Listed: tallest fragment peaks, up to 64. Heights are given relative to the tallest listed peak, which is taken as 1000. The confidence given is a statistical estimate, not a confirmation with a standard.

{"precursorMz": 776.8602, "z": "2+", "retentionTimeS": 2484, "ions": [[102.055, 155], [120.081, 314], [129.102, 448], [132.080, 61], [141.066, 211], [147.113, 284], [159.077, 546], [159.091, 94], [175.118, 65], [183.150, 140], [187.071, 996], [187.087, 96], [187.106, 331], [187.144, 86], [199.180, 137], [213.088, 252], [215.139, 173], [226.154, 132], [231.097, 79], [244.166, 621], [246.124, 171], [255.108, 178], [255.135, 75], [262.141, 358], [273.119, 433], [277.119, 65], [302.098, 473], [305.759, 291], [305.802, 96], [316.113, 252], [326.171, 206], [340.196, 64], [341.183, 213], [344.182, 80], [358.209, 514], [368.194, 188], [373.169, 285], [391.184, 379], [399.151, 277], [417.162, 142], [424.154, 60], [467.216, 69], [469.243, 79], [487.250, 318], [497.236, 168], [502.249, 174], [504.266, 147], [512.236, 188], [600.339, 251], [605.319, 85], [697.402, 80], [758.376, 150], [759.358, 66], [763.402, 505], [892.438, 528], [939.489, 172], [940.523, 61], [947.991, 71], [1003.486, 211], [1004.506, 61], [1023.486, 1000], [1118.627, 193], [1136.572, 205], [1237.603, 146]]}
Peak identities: 102.055 (imm E), 129.102 (y1-H2O), 147.113 (y1), 159.077 (a2), 187.071 (b2), 187.144 (internal-TL-CO), 213.088 (internal-ET-H2O), 215.139 (internal-TL), 226.154 (y2-H2O), 231.097 (internal-ET), 244.166 (y2), 316.113 (b3), 326.171 (internal-ETL-H2O), 340.196 (y3-H2O), 341.183 (y3-NH3), 344.182 (internal-ETL), 358.209 (y3), 399.151 (b4-H2O), 417.162 (b4), 424.154 (internal-MEY), 469.243 (y4-H2O), 487.250 (y4), 512.236 (y8++), 600.339 (y5), 763.402 (y6), 892.438 (y7), 1023.486 (y8), 1136.572 (y9), 1237.603 (y10)
Putative peptide: GEETLMEYLENPK
Confidence in the match: high, 99%
Competing matches: n/a
Modified residues: none | Molecular formula: C67H105N15O25S | Mass error: -4.4 ppm | Share of listed intensity explained: 59% | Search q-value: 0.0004 | Protein match: Cytochrome c (CYCS, P62894) | Residues: 61-73 | Protein's organism: Bos taurus | Measured neutral mass: 1551.706 Da | Specificity: one end was not made by the enzyme

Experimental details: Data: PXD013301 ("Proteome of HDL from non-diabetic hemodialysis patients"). Taxon: Homo sapiens. The study characterises the protein composition of HDL particles isolated from plasma of non-diabetic hemodialysis patients and compares it with HDL from healthy potential kidney donors. Label-free quantification identifies HDL proteins that are more or less abundant in hemodialysis patients. Recorded for this sample: material: HDL from plasma; clinical group: healthy control (potential kidney donor). The sample was digested using trypsin. These spectra were measured on Q Exactive.